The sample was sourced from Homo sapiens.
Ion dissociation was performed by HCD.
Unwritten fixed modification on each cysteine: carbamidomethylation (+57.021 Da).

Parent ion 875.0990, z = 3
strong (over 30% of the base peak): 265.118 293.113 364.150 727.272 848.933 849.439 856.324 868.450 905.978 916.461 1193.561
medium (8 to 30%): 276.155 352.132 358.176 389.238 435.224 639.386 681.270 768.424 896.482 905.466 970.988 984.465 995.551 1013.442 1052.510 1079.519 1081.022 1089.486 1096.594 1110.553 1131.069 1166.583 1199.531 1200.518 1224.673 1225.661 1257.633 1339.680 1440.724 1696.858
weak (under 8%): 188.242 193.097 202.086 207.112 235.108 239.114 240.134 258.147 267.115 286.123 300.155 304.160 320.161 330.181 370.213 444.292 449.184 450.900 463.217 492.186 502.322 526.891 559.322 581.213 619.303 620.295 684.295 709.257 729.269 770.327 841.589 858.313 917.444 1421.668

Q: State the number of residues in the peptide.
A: Length: 23 residues.

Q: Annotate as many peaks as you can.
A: 258.147 = y(2)-H2O; 265.118 = a(2); 276.155 = y(2); 293.113 = b(2); 300.155 = int EAV; 320.161 = int VGY; 352.132 = int GYM; 364.150 = b(3); 389.238 = y(3); 435.224 = a(4); 463.217 = b(4); 502.322 = y(4); 639.386 = y(5); 768.424 = y(6); 848.933 = y(15)++; 849.439 = y(15)++ 13C; 896.482 = y(7); 905.466 = y(16)++; 970.988 = y(17)++; 984.465 = b(9); 995.551 = y(8); 1052.510 = y(18)++; 1081.022 = y(19)++; 1096.594 = y(9); 1224.673 = y(10); 1339.680 = y(11); 1440.724 = y(12); 1696.858 = y(15)

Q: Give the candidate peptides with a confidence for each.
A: YEAVGYMIGAQTDQTVQEHLIEK - 99%

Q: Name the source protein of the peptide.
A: Exportin-1 (XPO1, O14980), residues 634 to 656.

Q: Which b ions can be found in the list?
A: b2, b3, b4 and b9.

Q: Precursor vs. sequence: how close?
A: Since the calculated m/z is 875.0951, the error works out to +4.4 ppm.